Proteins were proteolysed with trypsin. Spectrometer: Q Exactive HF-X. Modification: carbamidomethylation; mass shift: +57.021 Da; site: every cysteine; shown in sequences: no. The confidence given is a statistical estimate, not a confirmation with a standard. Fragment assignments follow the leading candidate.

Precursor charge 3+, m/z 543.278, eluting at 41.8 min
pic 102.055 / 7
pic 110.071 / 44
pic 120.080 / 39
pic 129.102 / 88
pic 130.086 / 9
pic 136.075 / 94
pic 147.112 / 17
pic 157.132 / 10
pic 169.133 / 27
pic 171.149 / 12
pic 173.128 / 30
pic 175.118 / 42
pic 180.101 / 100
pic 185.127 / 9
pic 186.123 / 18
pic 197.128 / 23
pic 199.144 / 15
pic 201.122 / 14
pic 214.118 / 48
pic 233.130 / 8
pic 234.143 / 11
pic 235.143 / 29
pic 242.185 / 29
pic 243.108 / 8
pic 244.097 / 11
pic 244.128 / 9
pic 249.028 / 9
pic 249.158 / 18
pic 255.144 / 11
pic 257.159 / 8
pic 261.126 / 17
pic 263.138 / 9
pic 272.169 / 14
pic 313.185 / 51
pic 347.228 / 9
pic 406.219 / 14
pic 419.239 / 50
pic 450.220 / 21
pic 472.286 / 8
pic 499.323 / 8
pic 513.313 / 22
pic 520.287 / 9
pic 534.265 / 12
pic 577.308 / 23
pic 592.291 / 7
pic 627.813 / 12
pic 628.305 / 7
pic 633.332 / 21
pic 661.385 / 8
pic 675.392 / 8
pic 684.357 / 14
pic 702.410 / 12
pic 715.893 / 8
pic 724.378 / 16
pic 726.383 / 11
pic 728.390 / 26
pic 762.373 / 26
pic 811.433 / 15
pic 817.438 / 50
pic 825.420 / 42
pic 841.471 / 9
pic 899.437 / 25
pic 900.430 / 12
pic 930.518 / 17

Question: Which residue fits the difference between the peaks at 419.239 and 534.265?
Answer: The interval measures 115.026 and matches aspartate (D), residue mass 115.027.

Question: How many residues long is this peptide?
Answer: Length: 14 residues.

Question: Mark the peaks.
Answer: {"y1": 175.118, "y2": 272.169, "y3": 419.239, "y4": 534.265, "y5": 633.332, "y6": 762.373, "y7": 899.437, "y7^2": 450.220, "y10^2": 592.291, "y11^2": 627.813, "y12^2": 684.357, "b2": 261.126, "y2-NH3": 255.144, "b2-CH4SO": 197.128, "a2": 233.130, "internal ANG": 243.108, "imm E": 102.055, "imm H": 110.071, "imm F": 120.080}

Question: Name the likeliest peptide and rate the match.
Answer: {"LM(+15.99)LANGLHEVDFPR": 0.99}

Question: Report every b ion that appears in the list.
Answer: b2.

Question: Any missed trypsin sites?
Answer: None were missed.

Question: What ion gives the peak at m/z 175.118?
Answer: What appears at m/z 175.118 is y1, namely the last residue (R), charge 1+.

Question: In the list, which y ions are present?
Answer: y1, y2, y3, y4, y5, y6, y7, y10, y11 and y12.